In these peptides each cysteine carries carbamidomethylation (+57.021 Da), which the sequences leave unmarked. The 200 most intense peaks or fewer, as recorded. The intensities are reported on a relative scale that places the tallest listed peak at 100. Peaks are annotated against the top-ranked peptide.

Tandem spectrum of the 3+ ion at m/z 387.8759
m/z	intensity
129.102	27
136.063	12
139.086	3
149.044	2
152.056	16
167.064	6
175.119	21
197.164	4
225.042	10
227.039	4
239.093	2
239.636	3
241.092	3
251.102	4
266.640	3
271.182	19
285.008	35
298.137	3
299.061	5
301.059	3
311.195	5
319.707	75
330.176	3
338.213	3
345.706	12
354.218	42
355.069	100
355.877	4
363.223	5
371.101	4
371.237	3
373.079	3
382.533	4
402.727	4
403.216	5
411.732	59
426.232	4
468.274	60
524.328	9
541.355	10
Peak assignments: 175.12 y1 +R | 541.36 y4 +PIR | 271.18 y4²⁺ | 319.71 y5²⁺ +P | 524.33 y4-NH3 | 311.20 y5-NH3²⁺ | 354.22 y6-H3PO4²⁺ | 411.73 y7-H3PO4²⁺ | 468.27 y8-H3PO4²⁺ | 426.23 b4-H3PO4
Shortlist:
1. KIDS[Phospho]PPIRR [high, 99%]
Molecular formula: C47H85N16O16P | Monoisotopic mass: 1160.6067 Da | Precursor error: -0.7 ppm | Explained intensity: 51% | From protein: SLIT-ROBO Rho GTPase-activating protein 1 (SRGAP1, Q7Z6B7) | Taxon: Homo sapiens | Residues the ladder does not order: K1-S4, P6-R8

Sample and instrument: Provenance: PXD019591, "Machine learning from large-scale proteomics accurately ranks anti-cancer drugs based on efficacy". The sample is from Homo sapiens. Recorded for this sample: material: cancer cell line. Digestion: trypsin. Instrument for these spectra: Q Exactive Plus.